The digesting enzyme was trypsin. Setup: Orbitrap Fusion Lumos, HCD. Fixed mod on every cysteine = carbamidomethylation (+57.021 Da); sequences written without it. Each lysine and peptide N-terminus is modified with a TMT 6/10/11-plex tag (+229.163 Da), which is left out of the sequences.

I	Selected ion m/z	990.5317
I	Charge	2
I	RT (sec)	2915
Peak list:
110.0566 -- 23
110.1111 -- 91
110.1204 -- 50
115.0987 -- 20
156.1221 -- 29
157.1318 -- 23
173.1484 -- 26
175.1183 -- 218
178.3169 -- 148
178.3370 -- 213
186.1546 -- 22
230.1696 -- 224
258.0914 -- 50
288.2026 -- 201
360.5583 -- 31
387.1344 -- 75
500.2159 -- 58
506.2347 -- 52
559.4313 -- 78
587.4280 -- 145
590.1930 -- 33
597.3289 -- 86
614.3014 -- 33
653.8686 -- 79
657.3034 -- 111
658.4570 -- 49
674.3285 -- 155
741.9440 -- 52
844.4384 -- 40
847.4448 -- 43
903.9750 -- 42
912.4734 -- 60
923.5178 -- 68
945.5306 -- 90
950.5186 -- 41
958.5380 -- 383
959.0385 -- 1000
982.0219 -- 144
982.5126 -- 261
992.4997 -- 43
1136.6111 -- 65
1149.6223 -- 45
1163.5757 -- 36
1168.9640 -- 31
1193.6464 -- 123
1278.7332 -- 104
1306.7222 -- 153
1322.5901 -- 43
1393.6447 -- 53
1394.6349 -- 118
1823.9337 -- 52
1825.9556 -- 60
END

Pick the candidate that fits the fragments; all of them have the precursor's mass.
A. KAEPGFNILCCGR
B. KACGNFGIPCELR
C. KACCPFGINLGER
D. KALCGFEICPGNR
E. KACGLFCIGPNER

Answer: B
Matched b and y ions per candidate: 5 for A, 13 for B, 5 for C, 5 for D and 5 for E.

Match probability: 99%
Fragment annotation: 175.1183 = y1, 288.2026 = y2, 674.3285 = y5, 844.4384 = y7, 1322.5901 = y11, 1393.6447 = y12, 587.4280 = b1, 658.4570 = b2, 1136.6111 = b6, 1193.6464 = b7, 597.3289 = b7++, 1306.7222 = b8, 653.8686 = b8++, 657.3034 = y5-NH3, 559.4313 = a1, 1278.7332 = a8, 982.0219 = prec-NH3++, 387.1344 = internal PCE, 500.2159 = internal IPCE, 230.1696 = intact tag